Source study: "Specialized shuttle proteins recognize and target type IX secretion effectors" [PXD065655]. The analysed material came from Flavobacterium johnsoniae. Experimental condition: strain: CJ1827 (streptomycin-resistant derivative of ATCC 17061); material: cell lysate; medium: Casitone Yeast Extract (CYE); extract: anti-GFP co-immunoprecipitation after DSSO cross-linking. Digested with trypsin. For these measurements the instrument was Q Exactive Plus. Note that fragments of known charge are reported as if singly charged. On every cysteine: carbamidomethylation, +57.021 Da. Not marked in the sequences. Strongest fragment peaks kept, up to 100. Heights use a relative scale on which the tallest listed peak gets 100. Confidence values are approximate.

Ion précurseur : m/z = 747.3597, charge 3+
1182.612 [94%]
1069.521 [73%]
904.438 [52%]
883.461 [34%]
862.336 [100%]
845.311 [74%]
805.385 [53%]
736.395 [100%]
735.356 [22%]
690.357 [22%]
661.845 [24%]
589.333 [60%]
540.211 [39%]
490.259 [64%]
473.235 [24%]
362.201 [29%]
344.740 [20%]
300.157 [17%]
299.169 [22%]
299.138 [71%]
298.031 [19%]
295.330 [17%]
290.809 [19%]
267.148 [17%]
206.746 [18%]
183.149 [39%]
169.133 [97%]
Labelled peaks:
* 299.138 = a2
* 362.201 = y3
* 473.235 = y4-NH3
* 490.259 = y4
* 589.333 = y5
* 736.395 = y6
* 845.311 = b7-NH3
* 862.336 = b7
* 883.461 = y7
* 1069.521 = y9
* 1182.612 = y10
Candidate: YYGNSYNPVIGEFFVQNTK, 0.90
Chemical formula: C105H146N24O31 | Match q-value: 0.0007 | Precursor neutral mass: 2239.057 Da | Residues whose order the peaks leave open: Y1-N7, P8-V9, G11-E12, N17-K19